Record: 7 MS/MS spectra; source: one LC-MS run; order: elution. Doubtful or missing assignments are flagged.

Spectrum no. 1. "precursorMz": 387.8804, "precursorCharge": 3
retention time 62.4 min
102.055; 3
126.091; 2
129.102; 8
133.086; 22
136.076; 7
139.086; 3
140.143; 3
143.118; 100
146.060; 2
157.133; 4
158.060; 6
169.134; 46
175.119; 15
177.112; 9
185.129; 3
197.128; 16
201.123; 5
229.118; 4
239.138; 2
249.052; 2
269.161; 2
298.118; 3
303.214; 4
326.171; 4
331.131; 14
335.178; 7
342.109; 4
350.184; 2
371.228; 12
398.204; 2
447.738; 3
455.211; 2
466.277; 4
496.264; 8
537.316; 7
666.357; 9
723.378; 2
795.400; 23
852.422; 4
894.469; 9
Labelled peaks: no ion series assigned
Top candidate: none found

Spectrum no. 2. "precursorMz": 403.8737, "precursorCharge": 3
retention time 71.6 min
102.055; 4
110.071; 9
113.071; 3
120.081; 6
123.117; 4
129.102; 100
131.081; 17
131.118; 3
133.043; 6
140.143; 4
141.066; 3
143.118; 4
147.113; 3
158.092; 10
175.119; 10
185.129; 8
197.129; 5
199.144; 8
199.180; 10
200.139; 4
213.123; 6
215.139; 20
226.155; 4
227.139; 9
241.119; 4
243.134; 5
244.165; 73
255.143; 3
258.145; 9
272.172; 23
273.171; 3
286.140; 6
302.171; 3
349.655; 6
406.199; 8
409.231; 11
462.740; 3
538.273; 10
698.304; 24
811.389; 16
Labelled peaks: 102.06 -> imm E, 110.07 -> imm H, 129.10 -> a1, 133.04 -> imm C(cam), 158.09 -> y1-NH3, 175.12 -> y1, 215.14 -> int. EI-CO, 243.13 -> int. EI, 255.14 -> y2-NH3, 258.15 -> a2, 272.17 -> y2, 286.14 -> b2, 349.66 -> y5++, 406.20 -> y6++, 409.23 -> y3, 462.74 -> y7++, 538.27 -> y4, 698.30 -> y5, 811.39 -> y6
Top candidate: (cam)-VEILC(cam)EHPR (confidence 60%); VE(cam)ILC(cam)EHPR (confidence 10%)

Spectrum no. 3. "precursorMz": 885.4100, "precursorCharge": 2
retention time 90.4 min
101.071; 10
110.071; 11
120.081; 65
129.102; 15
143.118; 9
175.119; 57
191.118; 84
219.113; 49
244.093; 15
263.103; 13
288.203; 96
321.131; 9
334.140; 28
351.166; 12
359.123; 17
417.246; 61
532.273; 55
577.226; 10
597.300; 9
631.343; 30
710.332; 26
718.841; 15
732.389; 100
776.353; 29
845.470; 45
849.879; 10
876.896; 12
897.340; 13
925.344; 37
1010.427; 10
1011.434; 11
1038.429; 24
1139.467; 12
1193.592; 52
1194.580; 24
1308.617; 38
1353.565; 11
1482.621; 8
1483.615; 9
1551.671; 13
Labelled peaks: 101.07 -> imm Q, 110.07 -> imm H, 120.08 -> imm F, 175.12 -> y1, 191.12 -> a2, 219.11 -> b2, 244.09 -> int. DQ, 263.10 -> int. FD, 288.20 -> y2, 334.14 -> b3, 417.25 -> y3, 532.27 -> y4, 577.23 -> b5, 597.30 -> y11++, 631.34 -> y5, 710.33 -> y13-NH3++, 718.84 -> y13++, 732.39 -> y6, 776.35 -> y14++, 845.47 -> y7, 876.90 -> precursor-NH3++, 925.34 -> b9, 1010.43 -> a10, 1011.43 -> a10 isotope, 1038.43 -> b10, 1139.47 -> b11, 1193.59 -> y11, 1308.62 -> y12, 1353.57 -> b13, 1482.62 -> b14, 1483.62 -> b14 isotope
Top candidate: AFDQDGD(-h2o)GHITVDELR (confidence 85%)
Residues whose order the peaks leave open: A1-F2, G6-H9

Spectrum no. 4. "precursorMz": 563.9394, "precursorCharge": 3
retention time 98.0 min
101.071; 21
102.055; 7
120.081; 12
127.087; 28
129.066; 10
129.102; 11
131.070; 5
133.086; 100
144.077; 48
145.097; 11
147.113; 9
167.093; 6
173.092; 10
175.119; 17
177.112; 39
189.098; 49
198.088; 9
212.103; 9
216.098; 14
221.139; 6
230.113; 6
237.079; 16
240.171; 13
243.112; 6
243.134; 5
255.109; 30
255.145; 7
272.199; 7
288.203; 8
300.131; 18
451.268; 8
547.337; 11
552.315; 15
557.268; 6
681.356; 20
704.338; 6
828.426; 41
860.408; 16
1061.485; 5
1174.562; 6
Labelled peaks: 101.07 -> a2, 102.06 -> imm E, 120.08 -> imm F, 129.07 -> b2, 129.10 -> y1-H2O, 147.11 -> y1, 173.09 -> y3-H2O++, 212.10 -> b3-H2O, 230.11 -> b3, 557.27 -> y4, 704.34 -> y5, 1061.49 -> y8
Top candidate: GATASQLEEVFH(cam)SEK (confidence 30%); GATASQLEEVFHSE(cam)K (confidence 10%)

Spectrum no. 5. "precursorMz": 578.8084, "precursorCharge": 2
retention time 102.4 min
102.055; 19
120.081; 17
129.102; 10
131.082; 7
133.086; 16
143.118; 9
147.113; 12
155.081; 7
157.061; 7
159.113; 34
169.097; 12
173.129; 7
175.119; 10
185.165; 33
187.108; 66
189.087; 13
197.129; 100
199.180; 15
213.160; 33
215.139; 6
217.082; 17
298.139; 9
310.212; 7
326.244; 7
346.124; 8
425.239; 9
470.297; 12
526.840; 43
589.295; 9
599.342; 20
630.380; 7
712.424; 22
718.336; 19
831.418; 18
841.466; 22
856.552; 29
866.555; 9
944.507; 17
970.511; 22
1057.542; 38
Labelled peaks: 102.06 -> imm E, 129.10 -> y1-H2O, 147.11 -> y1, 159.11 -> a2, 169.10 -> b2-H2O, 187.11 -> b2, 298.14 -> b3-H2O, 346.12 -> int. SEE, 470.30 -> y4, 599.34 -> y5, 712.42 -> y6, 841.47 -> y7, 970.51 -> y8, 1057.54 -> y9
Top candidate: VSEEIED(-h2o)IIK (confidence 85%)
Residues whose order the peaks leave open: D7-I9

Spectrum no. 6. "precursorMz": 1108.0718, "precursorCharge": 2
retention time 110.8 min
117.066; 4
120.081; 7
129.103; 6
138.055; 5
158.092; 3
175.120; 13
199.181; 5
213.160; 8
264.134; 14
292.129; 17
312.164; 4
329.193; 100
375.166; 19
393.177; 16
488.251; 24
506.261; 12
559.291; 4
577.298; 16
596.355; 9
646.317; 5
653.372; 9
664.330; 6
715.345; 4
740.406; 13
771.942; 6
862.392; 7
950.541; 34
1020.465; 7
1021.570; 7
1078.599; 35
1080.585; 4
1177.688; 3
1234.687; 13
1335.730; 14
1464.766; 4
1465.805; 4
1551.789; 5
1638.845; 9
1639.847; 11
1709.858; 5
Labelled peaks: 117.07 -> a1, 120.08 -> imm F, 158.09 -> y1-NH3, 175.12 -> y1, 264.13 -> a2, 292.13 -> b2, 312.16 -> y3-NH3, 329.19 -> y3, 375.17 -> b3-H2O, 393.18 -> b3, 488.25 -> b4-H2O, 506.26 -> b4, 559.29 -> b5-H2O, 577.30 -> b5, 596.36 -> y6, 646.32 -> b6-H2O, 653.37 -> y7, 664.33 -> b6, 740.41 -> y8, 862.39 -> b8-H2O, 950.54 -> y10, 1020.47 -> b10-H2O, 1021.57 -> y11, 1078.60 -> y12, 1234.69 -> y14, 1335.73 -> y15, 1464.77 -> y16, 1638.85 -> y18, 1639.85 -> y18 isotope
Top candidate: (cam)-SFTLASSETGVGAPISGPGIPGR (confidence 65%)

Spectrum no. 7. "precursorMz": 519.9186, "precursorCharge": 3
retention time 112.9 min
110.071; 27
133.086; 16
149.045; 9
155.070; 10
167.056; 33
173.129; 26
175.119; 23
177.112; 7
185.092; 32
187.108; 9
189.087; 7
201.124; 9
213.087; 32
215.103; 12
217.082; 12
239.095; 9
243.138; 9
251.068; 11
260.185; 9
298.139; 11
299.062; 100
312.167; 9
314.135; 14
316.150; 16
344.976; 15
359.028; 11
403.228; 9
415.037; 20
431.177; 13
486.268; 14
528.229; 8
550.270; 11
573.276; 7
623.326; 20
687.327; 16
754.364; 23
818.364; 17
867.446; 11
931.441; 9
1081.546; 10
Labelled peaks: 110.07 -> imm H, 175.12 -> y1, 185.09 -> a2, 213.09 -> b2, 298.14 -> int. DTV-H2O, 314.14 -> b3, 316.15 -> int. DTV, 403.23 -> y3, 431.18 -> int. DTVD, 486.27 -> y4-CH4SO, 528.23 -> b5, 550.27 -> y4, 573.28 -> y9++, 623.33 -> y5-CH4SO, 687.33 -> y5, 754.36 -> y6-CH4SO, 818.36 -> y6, 867.45 -> y7-CH4SO, 931.44 -> y7, 1081.55 -> y9-CH4SO
Top candidate: PDTVDVIMHM(ox)LDR (confidence 99%)
Termini: one end was not made by the enzyme
Residues whose order the peaks leave open: P1-D2, L11-D12

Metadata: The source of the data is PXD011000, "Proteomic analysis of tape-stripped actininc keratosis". The sample derives from Homo sapiens. Conditions of this sample: material: skin stratum corneum (tape strip); clinical group: actinic keratosis lesion. Proteins were digested with trypsin. Recorded with HCD fragmentation (instrument: Q Exactive).